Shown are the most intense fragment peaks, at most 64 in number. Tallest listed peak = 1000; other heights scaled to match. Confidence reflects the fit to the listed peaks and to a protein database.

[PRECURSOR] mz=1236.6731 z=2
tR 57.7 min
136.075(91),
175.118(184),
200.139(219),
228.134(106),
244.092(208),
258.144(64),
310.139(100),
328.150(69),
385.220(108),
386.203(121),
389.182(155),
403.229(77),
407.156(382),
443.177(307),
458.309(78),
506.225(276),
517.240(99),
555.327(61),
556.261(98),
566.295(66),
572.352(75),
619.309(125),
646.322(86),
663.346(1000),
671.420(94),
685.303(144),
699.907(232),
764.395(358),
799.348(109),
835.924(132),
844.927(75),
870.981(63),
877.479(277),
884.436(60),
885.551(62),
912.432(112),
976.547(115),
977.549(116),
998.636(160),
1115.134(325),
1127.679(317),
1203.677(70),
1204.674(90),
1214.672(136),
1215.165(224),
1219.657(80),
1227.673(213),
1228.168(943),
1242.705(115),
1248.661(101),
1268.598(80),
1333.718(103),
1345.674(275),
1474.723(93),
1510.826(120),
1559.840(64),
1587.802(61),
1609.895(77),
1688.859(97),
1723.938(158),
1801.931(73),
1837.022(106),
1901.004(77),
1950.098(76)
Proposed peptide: NEYVLLNVERDELTIVNLLGR
Assignment confidence: high
Mods: none | Precursor error: -2.7 ppm | Matched intensity: 54% | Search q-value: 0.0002 | Precursor neutral mass: 2471.332 Da | Order taken from the database: N1-E2, N7-E9, L18-G20
Peaks accounted for: 136.08 (immonium Y) | 175.12 (y1) | 244.09 (b2) | 385.22 (int(VER)) | 407.16 (b3) | 458.31 (y4) | 506.23 (b4) | 555.33 (y5-NH3) | 572.35 (y5) | 619.31 (b5) | 671.42 (y6) | 699.91 (y12++) | 835.92 (b14-H2O++) | 844.93 (b14++) | 870.98 (y15++) | 885.55 (y8) | 998.64 (y9) | 1115.13 (y19++) | 1127.68 (y10) | 1227.67 (precursor-H2O++) | 1228.17 (precursor-NH3++) | 1242.71 (y11) | 1345.67 (b11) | 1474.72 (b12) | 1510.83 (y13-NH3) | 1587.80 (b13) | 1609.90 (y14-NH3) | 1688.86 (b14) | 1723.94 (y15-NH3) | 1801.93 (b15) | 1837.02 (y16-NH3) | 1901.00 (b16) | 1950.10 (y17-NH3)
Further peaks fit a co-eluting peptide: NIPTEDLENLENLVLTPYQQK (2+), giving 228.13 (b2) | 403.23 (y3) | 566.30 (y4) | 663.35 (y5) | 764.40 (y6) | 877.48 (y7) | 912.43 (b8) | 976.55 (y8) | 1203.68 (y10) | 1268.60 (b11) | 1559.84 (y13)

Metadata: This sample is of Prevotella intermedia ATCC 25611 = DSM 20706 origin. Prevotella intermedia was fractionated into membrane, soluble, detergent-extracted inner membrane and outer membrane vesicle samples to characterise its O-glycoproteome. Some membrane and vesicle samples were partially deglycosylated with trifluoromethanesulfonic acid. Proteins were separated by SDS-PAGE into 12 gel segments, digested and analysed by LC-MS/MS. Conditions of this sample: strain: ATCC 25611. The proteins had been digested by trypsin. The peptides were measured on Orbitrap Fusion Lumos.